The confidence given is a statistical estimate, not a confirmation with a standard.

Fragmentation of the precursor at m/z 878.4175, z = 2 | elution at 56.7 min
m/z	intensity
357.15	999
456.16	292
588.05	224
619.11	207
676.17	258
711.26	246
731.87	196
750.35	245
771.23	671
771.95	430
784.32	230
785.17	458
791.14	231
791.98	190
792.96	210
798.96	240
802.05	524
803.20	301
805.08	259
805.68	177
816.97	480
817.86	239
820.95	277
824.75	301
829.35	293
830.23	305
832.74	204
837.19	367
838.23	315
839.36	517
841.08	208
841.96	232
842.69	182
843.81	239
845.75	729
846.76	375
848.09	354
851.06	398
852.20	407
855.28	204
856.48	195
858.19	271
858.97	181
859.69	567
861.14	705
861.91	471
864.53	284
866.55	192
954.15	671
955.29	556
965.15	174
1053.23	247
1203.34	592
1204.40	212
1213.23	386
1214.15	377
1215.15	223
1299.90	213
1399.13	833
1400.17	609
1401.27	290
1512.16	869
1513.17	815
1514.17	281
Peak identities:
357.15	y3
456.16	y4
619.11	y5
676.17	y6
791.14	y7
954.15	y8
1053.23	y9
1213.23	y10
771.23	y13^2+
820.95	y14^2+
802.05	b7
965.15	b8
1399.13	b12
803.20	b7 isotope
1400.17	b12 isotope
Proposed peptide: DVQEAC[Carbamidomethyl]VYDGYVLPK
Estimated probability: 99%
Mods: carbamidomethylation on C6; Chemical formula: C78H118N18O26S; Intensity explained: 29%; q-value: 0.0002

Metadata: The peptides result from digestion with trypsin. Peptides were fragmented with CID. Fragments were measured at unit resolution, so match them within 0.5 m/z.